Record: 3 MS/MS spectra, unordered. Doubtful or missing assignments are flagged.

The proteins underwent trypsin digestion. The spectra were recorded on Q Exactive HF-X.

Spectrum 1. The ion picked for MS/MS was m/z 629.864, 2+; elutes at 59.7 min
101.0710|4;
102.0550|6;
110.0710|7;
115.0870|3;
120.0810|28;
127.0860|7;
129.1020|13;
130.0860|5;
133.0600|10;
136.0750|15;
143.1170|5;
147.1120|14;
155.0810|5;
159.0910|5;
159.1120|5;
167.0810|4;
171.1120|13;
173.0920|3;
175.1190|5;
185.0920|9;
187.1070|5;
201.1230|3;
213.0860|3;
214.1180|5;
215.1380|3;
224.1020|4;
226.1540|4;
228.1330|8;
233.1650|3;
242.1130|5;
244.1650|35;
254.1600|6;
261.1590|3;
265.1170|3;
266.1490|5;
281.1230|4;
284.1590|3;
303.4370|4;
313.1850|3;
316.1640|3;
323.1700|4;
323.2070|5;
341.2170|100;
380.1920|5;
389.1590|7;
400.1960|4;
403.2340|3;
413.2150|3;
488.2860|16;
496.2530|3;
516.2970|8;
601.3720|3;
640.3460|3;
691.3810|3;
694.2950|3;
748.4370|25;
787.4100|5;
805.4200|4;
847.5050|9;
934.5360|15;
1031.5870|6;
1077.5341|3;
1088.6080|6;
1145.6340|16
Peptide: LGGLLFPASDLR - confident
Monoisotopic mass: 1257.7081 Da; Neutral mass: 1257.713 Da; Termini: one end was not made by the enzyme
Peaks accounted for:
101.0710|4 = unknown;
102.0550|6 = unknown;
110.0710|7 = unknown;
115.0870|3 = unknown;
120.0810|28 = F immonium;
127.0860|7 = unknown;
129.1020|13 = unknown;
130.0860|5 = unknown;
133.0600|10 = unknown;
136.0750|15 = unknown;
143.1170|5 = a2;
147.1120|14 = unknown;
155.0810|5 = unknown;
159.0910|5 = unknown;
159.1120|5 = unknown;
167.0810|4 = unknown;
171.1120|13 = b2;
173.0920|3 = unknown;
175.1190|5 = y1;
185.0920|9 = unknown;
187.1070|5 = unknown;
201.1230|3 = unknown;
213.0860|3 = unknown;
214.1180|5 = unknown;
215.1380|3 = unknown;
224.1020|4 = unknown;
226.1540|4 = unknown;
228.1330|8 = b3;
233.1650|3 = internal-LF-28;
242.1130|5 = unknown;
244.1650|35 = unknown;
254.1600|6 = unknown;
261.1590|3 = internal-LF;
265.1170|3 = unknown;
266.1490|5 = unknown;
281.1230|4 = unknown;
284.1590|3 = unknown;
303.4370|4 = unknown;
313.1850|3 = unknown;
316.1640|3 = internal-FPA;
323.1700|4 = unknown;
323.2070|5 = b4-18;
341.2170|100 = b4;
380.1920|5 = unknown;
389.1590|7 = unknown;
400.1960|4 = unknown;
403.2340|3 = y3;
413.2150|3 = unknown;
488.2860|16 = unknown;
496.2530|3 = unknown;
516.2970|8 = y9^2;
601.3720|3 = b6;
640.3460|3 = y6-18;
691.3810|3 = unknown;
694.2950|3 = unknown;
748.4370|25 = unknown;
787.4100|5 = y7-18;
805.4200|4 = y7;
847.5050|9 = unknown;
934.5360|15 = unknown;
1031.5870|6 = y9;
1077.5341|3 = unknown;
1088.6080|6 = y10;
1145.6340|16 = y11

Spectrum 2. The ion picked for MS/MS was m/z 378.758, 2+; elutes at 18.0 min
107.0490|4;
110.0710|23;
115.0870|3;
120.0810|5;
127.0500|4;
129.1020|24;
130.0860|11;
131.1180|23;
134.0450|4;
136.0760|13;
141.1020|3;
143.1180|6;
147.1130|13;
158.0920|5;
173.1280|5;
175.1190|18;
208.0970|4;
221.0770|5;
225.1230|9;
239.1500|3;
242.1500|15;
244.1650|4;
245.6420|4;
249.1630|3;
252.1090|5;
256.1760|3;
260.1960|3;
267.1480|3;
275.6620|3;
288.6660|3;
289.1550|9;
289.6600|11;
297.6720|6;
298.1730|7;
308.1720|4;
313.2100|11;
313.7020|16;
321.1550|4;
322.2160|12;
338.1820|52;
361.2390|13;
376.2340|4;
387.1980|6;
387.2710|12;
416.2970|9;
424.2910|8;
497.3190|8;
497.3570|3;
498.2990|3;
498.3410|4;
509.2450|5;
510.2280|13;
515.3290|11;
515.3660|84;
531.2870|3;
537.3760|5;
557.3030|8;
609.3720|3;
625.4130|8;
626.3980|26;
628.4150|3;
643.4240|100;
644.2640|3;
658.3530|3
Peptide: GALVRLK - fairly confident
Monoisotopic mass: 755.5018 Da; Source protein: Transforming growth factor-beta-induced protein ig-h3 (TGFBI, Q15582); Neutral mass: 755.501 Da; Termini: one end was not made by the enzyme
Peaks accounted for:
107.0490|4 = unknown;
110.0710|23 = unknown;
115.0870|3 = unknown;
120.0810|5 = unknown;
127.0500|4 = unknown;
129.1020|24 = y1-18;
130.0860|11 = y1-17;
131.1180|23 = unknown;
134.0450|4 = unknown;
136.0760|13 = unknown;
141.1020|3 = unknown;
143.1180|6 = unknown;
147.1130|13 = y1;
158.0920|5 = unknown;
173.1280|5 = unknown;
175.1190|18 = unknown;
208.0970|4 = unknown;
221.0770|5 = unknown;
225.1230|9 = unknown;
239.1500|3 = unknown;
242.1500|15 = b3;
244.1650|4 = unknown;
245.6420|4 = unknown;
249.1630|3 = b5^2;
252.1090|5 = unknown;
256.1760|3 = unknown;
260.1960|3 = y2;
267.1480|3 = unknown;
275.6620|3 = unknown;
288.6660|3 = unknown;
289.1550|9 = unknown;
289.6600|11 = unknown;
297.6720|6 = unknown;
298.1730|7 = unknown;
308.1720|4 = unknown;
313.2100|11 = unknown;
313.7020|16 = unknown;
321.1550|4 = unknown;
322.2160|12 = unknown;
338.1820|52 = unknown;
361.2390|13 = unknown;
376.2340|4 = unknown;
387.1980|6 = unknown;
387.2710|12 = unknown;
416.2970|9 = y3;
424.2910|8 = unknown;
497.3190|8 = b5;
497.3570|3 = y4-18;
498.2990|3 = unknown;
498.3410|4 = y4-17;
509.2450|5 = unknown;
510.2280|13 = unknown;
515.3290|11 = unknown;
515.3660|84 = y4;
531.2870|3 = unknown;
537.3760|5 = unknown;
557.3030|8 = unknown;
609.3720|3 = unknown;
625.4130|8 = unknown;
626.3980|26 = unknown;
628.4150|3 = unknown;
643.4240|100 = unknown;
644.2640|3 = unknown;
658.3530|3 = unknown

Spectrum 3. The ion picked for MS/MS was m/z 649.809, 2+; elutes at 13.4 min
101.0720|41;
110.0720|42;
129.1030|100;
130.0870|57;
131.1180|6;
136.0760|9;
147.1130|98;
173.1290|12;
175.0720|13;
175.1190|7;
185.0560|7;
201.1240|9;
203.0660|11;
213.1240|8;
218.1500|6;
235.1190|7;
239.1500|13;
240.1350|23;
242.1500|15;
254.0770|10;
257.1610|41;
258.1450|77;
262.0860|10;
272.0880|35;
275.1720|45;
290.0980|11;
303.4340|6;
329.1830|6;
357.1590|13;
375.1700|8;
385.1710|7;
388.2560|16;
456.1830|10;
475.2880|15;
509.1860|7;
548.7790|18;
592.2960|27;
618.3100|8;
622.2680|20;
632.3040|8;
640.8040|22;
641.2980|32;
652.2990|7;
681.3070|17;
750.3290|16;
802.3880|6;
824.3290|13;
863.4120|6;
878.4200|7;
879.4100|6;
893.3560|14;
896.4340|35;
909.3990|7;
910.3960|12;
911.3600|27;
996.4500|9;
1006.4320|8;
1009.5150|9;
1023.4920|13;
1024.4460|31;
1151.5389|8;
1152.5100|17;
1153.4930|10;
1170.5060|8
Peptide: EVSTYTDDLQK - doubtful
Neutral mass: 1297.603 Da
Peaks accounted for:
101.0720|41 = Q immonium;
110.0720|42 = unknown;
129.1030|100 = y1-18;
130.0870|57 = y1-17;
131.1180|6 = unknown;
136.0760|9 = Y immonium;
147.1130|98 = y1;
173.1290|12 = unknown;
175.0720|13 = unknown;
175.1190|7 = unknown;
185.0560|7 = unknown;
201.1240|9 = a2;
203.0660|11 = unknown;
213.1240|8 = unknown;
218.1500|6 = unknown;
235.1190|7 = unknown;
239.1500|13 = unknown;
240.1350|23 = unknown;
242.1500|15 = internal-LQ;
254.0770|10 = unknown;
257.1610|41 = y2-18;
258.1450|77 = y2-17;
262.0860|10 = unknown;
272.0880|35 = unknown;
275.1720|45 = y2;
290.0980|11 = unknown;
303.4340|6 = unknown;
329.1830|6 = unknown;
357.1590|13 = unknown;
375.1700|8 = unknown;
385.1710|7 = unknown;
388.2560|16 = y3;
456.1830|10 = unknown;
475.2880|15 = unknown;
509.1860|7 = unknown;
548.7790|18 = unknown;
592.2960|27 = unknown;
618.3100|8 = y5;
622.2680|20 = unknown;
632.3040|8 = unknown;
640.8040|22 = parent-18^2;
641.2980|32 = parent-17^2;
652.2990|7 = unknown;
681.3070|17 = b6;
750.3290|16 = unknown;
802.3880|6 = unknown;
824.3290|13 = unknown;
863.4120|6 = unknown;
878.4200|7 = unknown;
879.4100|6 = unknown;
893.3560|14 = b8-18;
896.4340|35 = unknown;
909.3990|7 = unknown;
910.3960|12 = unknown;
911.3600|27 = b8;
996.4500|9 = a9;
1006.4320|8 = b9-18;
1009.5150|9 = unknown;
1023.4920|13 = unknown;
1024.4460|31 = b9;
1151.5389|8 = unknown;
1152.5100|17 = b10;
1153.4930|10 = unknown;
1170.5060|8 = unknown